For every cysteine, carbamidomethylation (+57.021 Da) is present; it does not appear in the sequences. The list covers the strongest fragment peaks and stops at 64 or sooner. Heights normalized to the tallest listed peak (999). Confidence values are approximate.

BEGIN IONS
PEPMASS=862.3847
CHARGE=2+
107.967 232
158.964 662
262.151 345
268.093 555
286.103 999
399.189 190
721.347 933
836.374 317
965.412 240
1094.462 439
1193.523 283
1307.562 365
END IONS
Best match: DSTINVEEN(deam)GVSSESR
Match confidence: 90%
Lower-ranked matches: none
PTMs: deamidation on N9; Elemental formula: C67H110N20O33; Theoretical neutral mass: 1722.7544 Da; Mass error: +0.2 ppm; Explained intensity: 74%; Bond coverage: 7 of 15; Precursor neutral mass: 1722.755 Da
Peak identities:
262.15 y2+
286.10 b3-H2O+
399.19 b4-H2O+
721.35 y7+
836.37 y8+
965.41 y9+
1094.46 y10+
1193.52 y11+
1307.56 y12+

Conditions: Organism(s): Rattus norvegicus. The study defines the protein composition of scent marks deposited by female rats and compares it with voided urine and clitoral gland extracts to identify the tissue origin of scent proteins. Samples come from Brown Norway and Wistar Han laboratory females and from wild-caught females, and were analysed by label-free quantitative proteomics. Experimental condition: method: nanoLC-MS/MS, data-dependent acquisition, label-free. The sample was digested using trypsin.